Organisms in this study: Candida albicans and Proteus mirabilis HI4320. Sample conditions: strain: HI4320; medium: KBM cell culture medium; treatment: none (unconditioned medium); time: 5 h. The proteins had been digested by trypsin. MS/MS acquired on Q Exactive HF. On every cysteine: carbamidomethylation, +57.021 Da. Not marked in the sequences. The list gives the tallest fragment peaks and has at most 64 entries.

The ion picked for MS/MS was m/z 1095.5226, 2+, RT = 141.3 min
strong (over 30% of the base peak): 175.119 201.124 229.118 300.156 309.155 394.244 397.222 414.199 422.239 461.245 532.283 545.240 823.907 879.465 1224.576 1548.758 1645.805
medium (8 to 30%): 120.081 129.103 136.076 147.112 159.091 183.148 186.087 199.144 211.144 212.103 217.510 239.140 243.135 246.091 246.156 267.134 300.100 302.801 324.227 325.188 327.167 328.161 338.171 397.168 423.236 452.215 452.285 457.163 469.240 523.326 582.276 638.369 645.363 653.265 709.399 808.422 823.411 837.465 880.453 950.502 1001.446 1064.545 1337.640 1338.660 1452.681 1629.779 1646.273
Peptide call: DLANMPPNICNAAYLASQAR
Estimated confidence: high, 99%
Modifications: only the fixed ones
Error: -2.3 ppm
Bond coverage: 15 of 19
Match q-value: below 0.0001
Protein match: Probable cytosol aminopeptidase (pepA, B4F2N1)
Protein's organism: Proteus mirabilis
Observed mass: 2189.031 Da
Matched peaks:
136.08 Imm-Y
175.12 y(1)
186.09 internal AN
201.12 a(2)
212.10 internal PN
229.12 b(2)
246.09 internal NM
246.16 y(2)
300.16 b(3)
309.16 internal PPN
325.19 internal PNI
397.17 b(4)-17
414.20 b(4)
422.24 internal PPNI
461.25 y(4)
532.28 y(5)
545.24 b(5)
645.36 y(6)
808.42 y(7)
823.41 y(15)^2
823.91 y(15)^2 M+1
879.47 y(8)
950.50 y(9)
1064.55 y(10)
1224.58 y(11)
1548.76 y(14)
1645.81 y(15)